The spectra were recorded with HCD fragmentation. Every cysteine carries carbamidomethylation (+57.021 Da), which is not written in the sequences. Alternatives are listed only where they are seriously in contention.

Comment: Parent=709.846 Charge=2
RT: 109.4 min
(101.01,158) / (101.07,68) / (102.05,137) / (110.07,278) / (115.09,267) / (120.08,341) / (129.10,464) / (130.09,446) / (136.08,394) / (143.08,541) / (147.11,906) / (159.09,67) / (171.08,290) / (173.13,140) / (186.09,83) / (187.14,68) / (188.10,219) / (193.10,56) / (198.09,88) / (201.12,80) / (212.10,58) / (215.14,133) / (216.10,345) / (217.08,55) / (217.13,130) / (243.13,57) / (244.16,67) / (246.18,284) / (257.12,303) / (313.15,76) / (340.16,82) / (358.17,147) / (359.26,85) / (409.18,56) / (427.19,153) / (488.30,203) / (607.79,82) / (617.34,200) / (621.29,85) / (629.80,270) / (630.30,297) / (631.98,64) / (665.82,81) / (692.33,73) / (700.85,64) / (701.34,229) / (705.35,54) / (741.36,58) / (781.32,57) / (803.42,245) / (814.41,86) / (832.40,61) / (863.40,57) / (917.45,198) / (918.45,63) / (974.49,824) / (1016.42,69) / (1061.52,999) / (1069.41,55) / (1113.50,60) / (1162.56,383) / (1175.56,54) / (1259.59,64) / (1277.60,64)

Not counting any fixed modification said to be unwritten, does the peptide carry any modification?
No, there is none to report.

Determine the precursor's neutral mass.
Result 1417.677 Da; calc: (m/z − 1.00728) × 2.

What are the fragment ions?
ion	m/z
y1 +K	147.11
y2 +V	246.18
y3 +L	359.26
y4 +E	488.30
y5 +E	617.34
y6 +W	803.42
y7 +N	917.45
y8 +G	974.49
y9 +S	1061.52
y10 +T	1162.56
b2 +AA	143.08
b3 +N	257.12
b4 +T	358.17
y1-H2O	129.10
y1-NH3	130.09
y11-NH3	1259.59
y11-H2O^2	629.80
y11-NH3^2	630.30
y12-NH3^2	665.82
b4-H2O	340.16
b5-H2O	427.19
a2	115.09
precursor-H2O^2	700.85
precursor-NH3^2	701.34
int. AN	186.09
int. NT-CO	188.10
int. NT-H2O	198.09
int. EL-CO	215.14
int. NT	216.10
int. EL	243.13
immonium E	102.05
immonium W	159.09

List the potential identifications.
AANTSGNWEELVK 0.99